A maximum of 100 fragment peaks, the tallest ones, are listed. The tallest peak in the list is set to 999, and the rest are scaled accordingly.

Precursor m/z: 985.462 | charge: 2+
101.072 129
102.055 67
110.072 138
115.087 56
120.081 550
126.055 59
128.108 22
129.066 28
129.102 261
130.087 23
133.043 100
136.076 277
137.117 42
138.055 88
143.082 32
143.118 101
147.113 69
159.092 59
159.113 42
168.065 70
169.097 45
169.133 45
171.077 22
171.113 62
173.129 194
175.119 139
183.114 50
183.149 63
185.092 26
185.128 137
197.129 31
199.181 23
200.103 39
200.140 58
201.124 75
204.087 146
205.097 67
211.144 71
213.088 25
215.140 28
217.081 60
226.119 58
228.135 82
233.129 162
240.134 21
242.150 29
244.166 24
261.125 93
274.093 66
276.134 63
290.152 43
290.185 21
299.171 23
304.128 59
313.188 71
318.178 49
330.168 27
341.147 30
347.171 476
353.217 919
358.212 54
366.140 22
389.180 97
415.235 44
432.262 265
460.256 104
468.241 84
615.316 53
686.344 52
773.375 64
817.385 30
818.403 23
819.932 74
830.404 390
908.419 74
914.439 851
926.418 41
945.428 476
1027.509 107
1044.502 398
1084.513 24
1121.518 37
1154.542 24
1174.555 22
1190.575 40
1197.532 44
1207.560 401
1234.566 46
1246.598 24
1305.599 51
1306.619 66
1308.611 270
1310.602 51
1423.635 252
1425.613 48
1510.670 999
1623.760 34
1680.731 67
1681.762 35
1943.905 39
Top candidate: AAFGISDTYVDGSAFDPAR(+10)
Match probability: 99%
Calculated monoisotopic mass: 1968.9093 Da
Neutral mass: 1968.909 Da
Peak labels:
115.087,a2
120.081,F immonium
136.076,Y immonium
143.082,b2
143.118,internal GI-CO
169.097,internal PA
171.113,internal GI
173.129,internal IS-CO
183.114,internal IS-H2O
185.092,internal DP-CO
185.128,y1
201.124,internal IS
205.097,internal FG
213.088,internal DP
217.081,internal DT
276.134,internal AFG
290.152,b3
347.171,b4
353.217,y3
432.262,a5
460.256,b5
468.241,y4
615.316,y5
686.344,y6
773.375,y7
830.404,y8
908.419,b9-H2O
914.439,y17^2
926.418,b9
945.428,y9
1044.502,y10
1197.532,b12
1207.560,y11
1308.611,y12
1423.635,y13
1510.670,y14
1623.760,y15

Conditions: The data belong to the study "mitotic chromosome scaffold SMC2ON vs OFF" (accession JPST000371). Material from Gallus gallus was analysed. Sample conditions: material: mitotic chromosome scaffold; silac mix: SMC2 on versus SMC2 off. Digested with trypsin. Recorded on LTQ Orbitrap Velos.